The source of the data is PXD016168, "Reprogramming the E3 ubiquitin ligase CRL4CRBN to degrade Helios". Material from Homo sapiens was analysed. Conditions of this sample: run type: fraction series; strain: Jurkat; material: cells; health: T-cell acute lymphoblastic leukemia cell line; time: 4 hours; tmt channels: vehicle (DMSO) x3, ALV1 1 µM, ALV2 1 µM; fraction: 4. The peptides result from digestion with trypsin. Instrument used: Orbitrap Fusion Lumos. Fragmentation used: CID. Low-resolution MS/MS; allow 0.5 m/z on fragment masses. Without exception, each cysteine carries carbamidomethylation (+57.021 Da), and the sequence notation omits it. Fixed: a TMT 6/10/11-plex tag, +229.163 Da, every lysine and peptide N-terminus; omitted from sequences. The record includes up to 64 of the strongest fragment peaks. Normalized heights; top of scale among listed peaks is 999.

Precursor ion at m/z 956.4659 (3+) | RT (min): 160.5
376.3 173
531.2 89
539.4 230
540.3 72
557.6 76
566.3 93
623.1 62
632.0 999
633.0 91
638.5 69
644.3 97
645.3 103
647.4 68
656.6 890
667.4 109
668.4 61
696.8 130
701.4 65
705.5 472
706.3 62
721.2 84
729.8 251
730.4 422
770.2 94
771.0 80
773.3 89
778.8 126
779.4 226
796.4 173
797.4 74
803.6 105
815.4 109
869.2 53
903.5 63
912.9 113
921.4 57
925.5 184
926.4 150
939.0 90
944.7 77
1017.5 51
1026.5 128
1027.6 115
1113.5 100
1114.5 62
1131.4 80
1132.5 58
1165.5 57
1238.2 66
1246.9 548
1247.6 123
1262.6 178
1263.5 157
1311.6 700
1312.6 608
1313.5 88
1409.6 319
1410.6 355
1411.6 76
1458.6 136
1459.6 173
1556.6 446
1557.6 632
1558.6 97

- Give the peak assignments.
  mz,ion
376.3,y1
539.4,y2
667.4,y3
796.4,y4
925.5,y5
1026.5,y6
1113.5,y7
1311.6,y9
656.6,y9++
1458.6,y10
729.8,y10++
803.6,y11++
531.2,b3
644.3,b4
701.4,b5
815.4,b6
1017.5,b8
1131.4,b9
566.3,b9++
1262.6,b10
632.0,b10++
1409.6,b11
705.5,b11++
1556.6,b12
778.8,b12++
921.4,b15++
1165.5,b19++
1246.9,b20++
696.8,b11-H2O++ or b11-NH3++
912.9,b15-H2O++ or b15-NH3++
540.3,y2 M+1
668.4,y3 M+1
1132.5,b9 M+1
1263.5,b10 M+1
1312.6,y9 M+1

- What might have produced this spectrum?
  * SVDLGNSDNMFFPTSTEEQYK (prob. 0.99)

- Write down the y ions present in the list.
  y1, y2, y3, y4, y5, y6, y7, y9, y10 and y11.

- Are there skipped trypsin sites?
  No missed sites.